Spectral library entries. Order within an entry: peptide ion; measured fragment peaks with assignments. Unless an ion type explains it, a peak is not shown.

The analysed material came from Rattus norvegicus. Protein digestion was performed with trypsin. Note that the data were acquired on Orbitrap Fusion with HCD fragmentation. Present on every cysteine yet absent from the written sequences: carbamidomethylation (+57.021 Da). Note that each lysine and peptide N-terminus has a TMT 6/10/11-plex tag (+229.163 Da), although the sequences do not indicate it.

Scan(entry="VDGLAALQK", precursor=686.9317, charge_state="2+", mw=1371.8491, mass=[230.170, 301.244, 329.239, 357.177, 376.276, 444.266, 487.309, 501.287, 504.335, 586.377, 614.372, 617.418, 728.450, 756.446, 759.492, 869.528, 929.598, 997.586, 1044.624], I=[1000, 110, 122, 30, 204, 223, 48, 144, 98, 185, 156, 66, 22, 198, 50, 52, 42, 23, 47], ion=["intact tag", "a1", "b1", "internal DGLA", "y1", "b2", "y2-NH3", "b3", "y2", "a4", "b4", "y3", "a6", "b6", "y5", "b7", "y7", "b8", "y8"])
Assignment confidence: firm

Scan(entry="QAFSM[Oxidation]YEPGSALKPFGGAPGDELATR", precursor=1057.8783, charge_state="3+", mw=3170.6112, mass=[120.081, 136.076, 155.081, 158.092, 175.119, 219.113, 224.102, 230.170, 242.113, 259.140, 270.108, 276.166, 313.150, 330.234, 347.203, 358.229, 371.156, 399.150, 401.271, 429.265, 430.208, 460.287, 471.348, 512.234, 548.338, 571.317, 576.333, 589.329, 635.370, 645.355, 663.365, 746.401, 783.490, 810.397, 841.402, 858.427, 909.463, 986.485, 1035.557, 1038.505, 1043.507, 1190.573, 1287.625], I=[48, 77, 35, 57, 139, 32, 30, 1000, 41, 70, 117, 29, 49, 176, 31, 429, 28, 107, 70, 268, 40, 111, 27, 49, 89, 32, 176, 292, 65, 37, 169, 126, 83, 27, 39, 90, 75, 35, 38, 127, 76, 45, 227], ion=["imm(F)", "imm(Y)", "internal PG", "y1-NH3", "y1", "internal AF", "internal PGS-H2O", "intact tag", "internal PGS", "y2-NH3", "internal PGD", "y2", "internal PGSA", "a1", "y3", "b1", "internal EPGS", "internal PGDE", "a2", "b2", "internal PFGGA", "y4", "internal LK", "internal PGDEL", "a3", "y5-H2O", "b3", "y5", "a4", "b4-H2O", "b4", "b5-CH4SO", "internal PGSALK", "b5", "y8-NH3", "y8", "b6-CH4SO", "y10", "y19^2+", "b7-CH4SO", "y11", "y12", "y13"])
Assignment confidence: firm

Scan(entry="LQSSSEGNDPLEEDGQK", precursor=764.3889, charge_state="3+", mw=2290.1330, mass=[172.072, 183.149, 185.092, 211.144, 213.087, 217.082, 230.170, 243.134, 287.099, 315.260, 340.187, 343.255, 376.276, 443.319, 471.313, 487.308, 504.335, 530.351, 540.335, 544.330, 558.346, 561.356, 617.383, 627.367, 645.377, 676.383, 704.414, 714.399, 732.411, 787.414, 805.425, 833.456, 861.452, 916.456, 918.473, 934.468, 1032.516, 1129.530, 1130.518, 1147.541], I=[46, 378, 48, 135, 71, 47, 1000, 44, 41, 149, 106, 324, 605, 61, 363, 64, 117, 92, 50, 77, 254, 557, 100, 86, 231, 225, 86, 104, 156, 52, 155, 70, 156, 67, 104, 130, 112, 57, 96, 334], ion=["internal GN", "internal PL-CO", "internal DP-CO", "internal PL", "internal DP", "internal SE", "intact tag", "internal LE", "internal GND", "a1", "internal PLE", "b1", "y1", "a2", "b2", "y2-NH3", "y2", "a3", "b3-H2O", "y3-NH3", "b3", "y3", "a4", "b4-H2O", "b4", "y4", "a5", "b5-H2O", "b5", "y5-H2O", "y5", "a6", "b6", "y6-H2O", "b7", "y6", "b8", "b9-H2O", "b9-NH3", "b9"])
Assignment confidence: firm

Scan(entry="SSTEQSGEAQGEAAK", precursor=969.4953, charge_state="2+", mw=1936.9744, mass=[187.071, 200.103, 230.170, 240.098, 258.108, 274.103, 289.207, 317.202, 376.240, 376.276, 386.167, 386.224, 404.234, 447.313, 477.287, 487.272, 505.282, 518.350, 606.330, 616.314, 634.325, 647.393, 704.414, 734.389, 762.383, 815.450, 821.420, 832.472, 849.414, 903.509, 906.436, 960.990, 1007.483, 1008.486, 1035.478, 1036.482, 1106.517, 1107.518, 1176.604, 1234.573, 1235.577, 1420.641], I=[35, 26, 1000, 37, 64, 38, 121, 236, 108, 376, 26, 35, 179, 261, 115, 45, 183, 250, 201, 49, 371, 66, 204, 103, 198, 35, 35, 69, 91, 95, 92, 34, 100, 115, 161, 188, 78, 88, 58, 41, 53, 26], ion=["internal GE", "internal AQ", "intact tag", "internal EQ-H2O", "internal EQ", "internal SGE", "a1", "b1", "a2", "y1", "internal GEAQ", "b2-H2O", "b2", "y2", "a3", "b3-H2O", "b3", "y3", "a4", "b4-H2O", "b4", "y4", "y5", "a5", "b5", "y6-NH3", "a6", "y6", "b6", "y7", "b7", "parent-NH3^2+", "a8", "a8 isotope", "b8", "b8 isotope", "b9", "b9 isotope", "y10", "b10", "b10 isotope", "b12"])
Assignment confidence: firm